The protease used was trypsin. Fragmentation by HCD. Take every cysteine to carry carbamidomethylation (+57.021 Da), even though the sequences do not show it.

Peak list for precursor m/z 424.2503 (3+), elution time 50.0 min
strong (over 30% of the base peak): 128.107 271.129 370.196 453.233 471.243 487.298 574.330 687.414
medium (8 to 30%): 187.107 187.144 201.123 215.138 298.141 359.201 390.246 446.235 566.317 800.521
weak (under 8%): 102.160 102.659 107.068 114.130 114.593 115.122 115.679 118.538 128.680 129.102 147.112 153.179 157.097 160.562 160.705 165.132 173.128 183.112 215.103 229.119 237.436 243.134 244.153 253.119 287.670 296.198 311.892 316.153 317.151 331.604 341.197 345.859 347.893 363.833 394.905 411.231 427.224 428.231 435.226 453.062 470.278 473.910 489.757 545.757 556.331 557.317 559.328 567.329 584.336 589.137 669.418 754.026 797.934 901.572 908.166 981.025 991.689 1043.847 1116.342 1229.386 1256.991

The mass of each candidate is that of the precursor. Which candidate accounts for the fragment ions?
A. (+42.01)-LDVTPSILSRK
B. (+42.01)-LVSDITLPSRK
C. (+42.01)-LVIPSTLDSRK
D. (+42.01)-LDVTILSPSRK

Choice D ((+42.01)-LDVTILSPSRK).

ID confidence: 99%
Marked peaks: 128.107 (a1+) | 129.102 (y1-H2O+) | 147.112 (y1+) | 173.128 (internal VT-CO) | 183.112 (internal VT-H2O) | 187.107 (internal DV-CO) | 187.144 (internal TI-CO) | 201.123 (internal VT) | 215.103 (internal DV) | 215.138 (internal TI) | 243.134 (a2+) | 244.153 (y4++) | 253.119 (b2-H2O+) | 271.129 (b2+) | 287.670 (y5++) | 370.196 (b3+) | 390.246 (y3+) | 453.233 (b4-H2O+) | 470.278 (y4-NH3+) | 471.243 (b4+) | 487.298 (y4+) | 556.331 (a5+) | 566.317 (b5-H2O+) | 574.330 (y5+) | 584.336 (b5+) | 687.414 (y6+)